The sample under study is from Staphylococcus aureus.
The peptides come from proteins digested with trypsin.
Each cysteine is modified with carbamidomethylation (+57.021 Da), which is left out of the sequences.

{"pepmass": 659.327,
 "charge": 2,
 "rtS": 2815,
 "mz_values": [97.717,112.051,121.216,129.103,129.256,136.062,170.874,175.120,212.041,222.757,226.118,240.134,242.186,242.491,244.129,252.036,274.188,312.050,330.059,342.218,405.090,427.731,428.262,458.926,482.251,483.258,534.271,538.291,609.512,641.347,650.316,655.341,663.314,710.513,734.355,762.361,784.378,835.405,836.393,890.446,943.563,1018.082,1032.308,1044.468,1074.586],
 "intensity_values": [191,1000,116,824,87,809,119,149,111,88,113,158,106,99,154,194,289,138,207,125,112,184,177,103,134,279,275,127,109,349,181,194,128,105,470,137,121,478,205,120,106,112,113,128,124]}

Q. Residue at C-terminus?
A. Arginine (R)

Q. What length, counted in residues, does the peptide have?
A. The peptide has 11 residues.

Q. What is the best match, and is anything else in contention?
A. [Gln->pyro-Glu]-QKDKTAEMEVR
Estimated probability: 0.99

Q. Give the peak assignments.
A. y1 +R = 175.120; y2 +V = 274.188; y4 +ME = 534.271; y5 +E = 663.314; y6 +A = 734.355; y7 +T = 835.405; y8++ +K = 482.251; b2 +[Gln->pyro-Glu]-QK = 240.134; b4 +DK = 483.258; b6 +TA = 655.341; b7 +E = 784.378; b9 +ME = 1044.468; prec-H2O++ = 650.316

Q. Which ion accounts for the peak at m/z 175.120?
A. What appears at m/z 175.120 is y1, namely the last residue (R), charge 1+.

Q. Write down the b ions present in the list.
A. b2, b4, b6, b7 and b9.

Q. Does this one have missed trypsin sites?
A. Number missed: 2, directly after K2 and K4.